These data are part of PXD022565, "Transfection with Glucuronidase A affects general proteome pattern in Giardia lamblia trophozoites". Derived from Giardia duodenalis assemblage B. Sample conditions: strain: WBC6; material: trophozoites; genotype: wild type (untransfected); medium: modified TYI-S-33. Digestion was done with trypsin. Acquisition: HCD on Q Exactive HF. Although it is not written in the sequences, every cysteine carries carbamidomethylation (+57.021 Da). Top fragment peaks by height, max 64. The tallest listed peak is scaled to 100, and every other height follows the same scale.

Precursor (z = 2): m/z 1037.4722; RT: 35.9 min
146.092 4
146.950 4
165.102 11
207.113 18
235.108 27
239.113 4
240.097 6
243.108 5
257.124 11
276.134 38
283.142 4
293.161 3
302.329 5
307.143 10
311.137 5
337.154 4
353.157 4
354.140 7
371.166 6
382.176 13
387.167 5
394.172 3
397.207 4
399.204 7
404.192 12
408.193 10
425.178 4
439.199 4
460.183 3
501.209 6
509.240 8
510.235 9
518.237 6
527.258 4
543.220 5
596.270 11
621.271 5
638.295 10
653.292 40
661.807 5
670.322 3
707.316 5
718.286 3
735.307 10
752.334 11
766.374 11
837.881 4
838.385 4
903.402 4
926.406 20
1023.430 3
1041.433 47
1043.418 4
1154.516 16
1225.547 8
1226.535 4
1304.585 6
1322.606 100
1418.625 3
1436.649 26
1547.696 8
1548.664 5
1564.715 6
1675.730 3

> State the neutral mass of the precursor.
By the relation M = (m/z − 1.00728) × 2, M is 2072.930 Da.

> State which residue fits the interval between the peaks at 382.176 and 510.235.
The gap amounts to 128.059; the matching residue is glutamine (Q) at residue mass 128.059.

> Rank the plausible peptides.
AYFQQNPAIDCIGSTTCK
Reliability: confident

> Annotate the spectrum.
207.113	a2
235.108	b2
243.108	int. QN
257.124	int. QQ
276.134	int. FQ
283.142	int. NPA
307.143	y2
311.137	int. YF
371.166	int. QQN
382.176	b3
397.207	int. PAID
404.192	int. FQQ
408.193	y3
439.199	int. YFQ
460.183	int. AIDC
509.240	y4
510.235	b4
518.237	int. FQQN
596.270	y5
621.271	b5-NH3
638.295	b5
653.292	y6
661.807	y12++
670.322	int. PAIDCI
735.307	b6-NH3
752.334	b6
766.374	y7
837.881	y15-H2O++
838.385	y15-H2O++ isotope
903.402	b8-NH3
926.406	y8
1023.430	y9-H2O
1041.433	y9
1154.516	y10
1225.547	y11
1304.585	y12-H2O
1322.606	y12
1436.649	y13
1547.696	b14-H2O
1548.664	b14-NH3
1564.715	y14
1675.730	y15-NH3

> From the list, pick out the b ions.
b2, b3, b4, b5 and b6.

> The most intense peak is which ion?
m/z 1322.606 is assigned as y12, that is, the last 12 residues (PAIDCIGSTTCK), charge 1+.

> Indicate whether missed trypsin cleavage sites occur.
No missed cleavages.

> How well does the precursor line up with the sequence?
Theoretical m/z 1037.4721; mass error +0.1 ppm.